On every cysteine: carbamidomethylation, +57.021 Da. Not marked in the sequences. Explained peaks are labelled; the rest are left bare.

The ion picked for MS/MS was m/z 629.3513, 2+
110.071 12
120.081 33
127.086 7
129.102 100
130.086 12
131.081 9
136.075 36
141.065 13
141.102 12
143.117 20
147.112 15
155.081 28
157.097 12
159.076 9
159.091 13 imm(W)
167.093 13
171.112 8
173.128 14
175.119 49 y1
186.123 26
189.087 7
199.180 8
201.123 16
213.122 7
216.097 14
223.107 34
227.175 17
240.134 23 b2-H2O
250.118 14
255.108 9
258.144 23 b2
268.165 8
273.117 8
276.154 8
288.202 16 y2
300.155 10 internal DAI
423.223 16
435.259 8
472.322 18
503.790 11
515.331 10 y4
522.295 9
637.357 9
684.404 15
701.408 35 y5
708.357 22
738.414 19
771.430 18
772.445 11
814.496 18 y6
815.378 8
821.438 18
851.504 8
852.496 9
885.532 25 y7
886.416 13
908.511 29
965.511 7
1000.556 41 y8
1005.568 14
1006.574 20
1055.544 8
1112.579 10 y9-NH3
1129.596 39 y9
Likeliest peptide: KEDAIWNLLR
P(correct): 99%
Alternatives: none
Modifications: none | Formula: C57H92N16O16 | Monoisotopic mass: 1256.6877 Da | Error: +0.3 ppm | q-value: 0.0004 | Termini: one end was not made by the enzyme

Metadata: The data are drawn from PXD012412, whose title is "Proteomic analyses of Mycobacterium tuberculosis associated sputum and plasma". Organisms in this study: Mycobacterium tuberculosis and Homo sapiens. Sample details: extract: FASP tryptic digest. Digestion of the proteins employed trypsin. Data were collected with HCD fragmentation on Q Exactive.